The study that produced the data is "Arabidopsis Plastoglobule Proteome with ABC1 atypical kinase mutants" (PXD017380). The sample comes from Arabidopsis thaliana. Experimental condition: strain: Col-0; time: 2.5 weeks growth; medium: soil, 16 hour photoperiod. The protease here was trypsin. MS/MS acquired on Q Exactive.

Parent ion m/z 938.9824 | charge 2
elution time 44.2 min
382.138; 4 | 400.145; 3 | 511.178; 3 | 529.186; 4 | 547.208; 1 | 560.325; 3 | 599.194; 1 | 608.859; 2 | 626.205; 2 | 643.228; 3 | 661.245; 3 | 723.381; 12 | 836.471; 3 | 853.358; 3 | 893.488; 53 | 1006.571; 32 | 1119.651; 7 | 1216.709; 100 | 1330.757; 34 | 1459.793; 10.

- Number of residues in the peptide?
  Residue count: 17.

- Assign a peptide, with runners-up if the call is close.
  ESNSENPIIGIYNSLAR, 0.90

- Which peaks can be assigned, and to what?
  723.381: y6, 836.471: y7, 893.488: y8, 1006.571: y9, 1119.651: y10, 1216.709: y11, 608.859: y11²⁺, 1330.757: y12, 1459.793: y13, 547.208: b5, 661.245: b6, 400.145: b4-H2O, 529.186: b5-H2O, 643.228: b6-H2O

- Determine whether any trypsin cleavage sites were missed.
  Zero missed sites.

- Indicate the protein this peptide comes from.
  Probable zinc metallopeptidase EGY3, chloroplastic (EGY3, Q9LMU1), residues 142 to 158 (other genes whose proteins hold it: 2).